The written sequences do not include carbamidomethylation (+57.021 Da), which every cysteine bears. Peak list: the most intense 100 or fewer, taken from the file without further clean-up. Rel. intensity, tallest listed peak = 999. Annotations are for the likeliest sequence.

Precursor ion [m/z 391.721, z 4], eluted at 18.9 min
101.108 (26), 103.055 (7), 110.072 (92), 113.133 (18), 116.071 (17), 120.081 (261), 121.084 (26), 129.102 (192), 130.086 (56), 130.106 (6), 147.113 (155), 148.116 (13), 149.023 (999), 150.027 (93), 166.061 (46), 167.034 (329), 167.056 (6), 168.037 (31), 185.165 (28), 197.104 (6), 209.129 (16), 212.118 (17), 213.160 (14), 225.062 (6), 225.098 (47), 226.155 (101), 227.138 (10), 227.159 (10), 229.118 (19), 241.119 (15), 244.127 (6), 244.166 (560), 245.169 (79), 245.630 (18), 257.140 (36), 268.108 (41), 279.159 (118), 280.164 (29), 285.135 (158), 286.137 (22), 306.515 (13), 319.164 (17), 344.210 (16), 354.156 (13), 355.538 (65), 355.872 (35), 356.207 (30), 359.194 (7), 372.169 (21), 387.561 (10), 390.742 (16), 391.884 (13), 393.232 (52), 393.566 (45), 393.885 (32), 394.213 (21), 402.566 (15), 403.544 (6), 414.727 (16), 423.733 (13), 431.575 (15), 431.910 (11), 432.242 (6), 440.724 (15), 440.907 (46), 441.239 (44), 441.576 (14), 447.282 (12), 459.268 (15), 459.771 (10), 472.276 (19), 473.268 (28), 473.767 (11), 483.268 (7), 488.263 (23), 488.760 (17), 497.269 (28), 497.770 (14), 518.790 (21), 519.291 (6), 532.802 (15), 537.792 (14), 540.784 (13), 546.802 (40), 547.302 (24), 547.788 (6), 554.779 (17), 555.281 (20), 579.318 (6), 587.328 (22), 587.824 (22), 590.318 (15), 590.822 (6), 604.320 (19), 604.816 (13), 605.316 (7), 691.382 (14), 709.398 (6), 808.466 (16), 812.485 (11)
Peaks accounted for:
  147.113 y1
  244.166 y2
  359.194 y3
  472.276 y4
  285.135 b2
  372.169 b3
  319.164 b5++
  440.724 b7++
  497.269 b8++
  546.802 b9++
  402.566 b10+++
  440.907 b11+++
  129.102 y1-H2O
  130.086 y1-NH3
  226.155 y2-H2O
  227.138 y2-NH3
  354.156 b3-H2O
  488.263 b8-H2O++
  537.792 b9-H2O++
  257.140 a2
  101.108 immonium K
  110.072 immonium H
  120.081 immonium F
  121.084 immonium F iso1
  130.106 y1-H2O iso1
  148.116 y1 iso1
  227.159 y2-H2O iso1
  245.169 y2 iso1
  286.137 b2 iso1
  441.239 b11+++ iso1
  441.576 b11+++ iso2
  488.760 b8-H2O++ iso1
  497.770 b8++ iso1
  547.302 b9++ iso1
Peptide call: FHSHKDKLVLDPK 99%
Calculated monoisotopic mass: 1562.8569 Da | Intensity explained: 45% | Backbone bonds with an ion: 9 of 12 | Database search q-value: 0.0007 | Organism: Mus musculus | Order not shown by the fragments: F1-H2, H4-K5, D6-K7

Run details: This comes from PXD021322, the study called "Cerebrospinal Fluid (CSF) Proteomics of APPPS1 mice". Species of origin: Mus musculus. The study explores proteome changes in the cerebrospinal fluid of APPPS1 transgenic mice, a model of β-amyloidosis, across age and disease. The aim is to relate cerebrospinal fluid protein changes to disease-state microglia signatures. Sample details: material: cerebrospinal fluid; time: adult. Proteins were subjected to digestion with trypsin. Precursors were fragmented using HCD; instrument: Q Exactive.